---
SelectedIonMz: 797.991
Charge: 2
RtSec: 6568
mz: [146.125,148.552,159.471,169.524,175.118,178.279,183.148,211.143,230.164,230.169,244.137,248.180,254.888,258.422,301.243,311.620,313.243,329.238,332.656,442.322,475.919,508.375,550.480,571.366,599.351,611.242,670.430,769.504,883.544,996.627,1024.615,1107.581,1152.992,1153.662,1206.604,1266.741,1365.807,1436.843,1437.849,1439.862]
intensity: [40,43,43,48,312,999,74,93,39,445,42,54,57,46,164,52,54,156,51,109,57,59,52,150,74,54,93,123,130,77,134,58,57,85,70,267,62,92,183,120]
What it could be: {"(tmt)-VLQ(deam)VVNLPIVDR": 0.99}
Chemical formula: C70[13C]4H128N17[15N]O20 | Theoretical neutral mass: 1593.9657 Da | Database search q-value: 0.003 | Residues the ladder does not order: P8-D11
Fragment annotation:
cleaved tag	230.17
y1	175.12
y11	1266.74
a1	301.24
b1	329.24
b3	571.37
y9	1024.62
b6	883.54
b5	769.50
b2	442.32
b4	670.43
y10	1153.66
b7	996.63
y5	599.35

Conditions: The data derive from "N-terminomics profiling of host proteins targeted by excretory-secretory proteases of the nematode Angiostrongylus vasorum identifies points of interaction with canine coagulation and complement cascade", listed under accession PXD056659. The study's record names Canis lupus familiaris and Angiostrongylus vasorum. Sample details: material: serum; health: healthy; tmt channels: Angiostrongylus vasorum ESP-treated and PBS control, 5 dogs each; extract: post-polymer N-terminal peptides (TAILS). Enzyme used for proteolysis: trypsin. Precursors were fragmented using HCD; instrument: Orbitrap Fusion Lumos.